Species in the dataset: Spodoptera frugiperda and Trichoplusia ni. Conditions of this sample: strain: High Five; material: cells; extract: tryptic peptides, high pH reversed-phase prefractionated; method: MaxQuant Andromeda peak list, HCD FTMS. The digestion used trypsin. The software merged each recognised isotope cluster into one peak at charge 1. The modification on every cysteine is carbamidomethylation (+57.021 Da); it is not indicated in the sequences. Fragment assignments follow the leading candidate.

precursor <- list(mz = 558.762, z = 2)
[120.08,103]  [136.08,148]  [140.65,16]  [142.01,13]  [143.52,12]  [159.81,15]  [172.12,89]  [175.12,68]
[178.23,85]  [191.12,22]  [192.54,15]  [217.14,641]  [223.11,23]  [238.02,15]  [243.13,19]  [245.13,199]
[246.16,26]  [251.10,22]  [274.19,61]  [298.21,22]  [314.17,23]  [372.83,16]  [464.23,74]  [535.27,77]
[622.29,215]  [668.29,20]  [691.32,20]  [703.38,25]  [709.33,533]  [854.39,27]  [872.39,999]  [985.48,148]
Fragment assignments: imm(Y) at 136.08 | y_1 at 175.12 | a_2 at 217.14 | int(YS-CO) at 223.11 | b_2 at 245.13 | int(YS) at 251.10 | y_4 at 464.23 | y_5 at 535.27 | y_6 at 622.29 | y_7-H2O at 691.32 | y_7 at 709.33 | y_8 at 872.39 | y_9 at 985.48
Peptide: MLYSSASAMR
Reliability: 0.99
Runners-up: nothing close
Modifications: none
Molecular formula: C46H77N13O15S2
Calculated mass: 1115.5104 Da
Explained intensity: 84%
Cleavages seen: 7 of 9
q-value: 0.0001
Protein match: PHD finger protein 14 isoform X1 (LOC113500783, A0A7E5WAL0)
Protein positions: 365-374
Observed mass: 1115.509 Da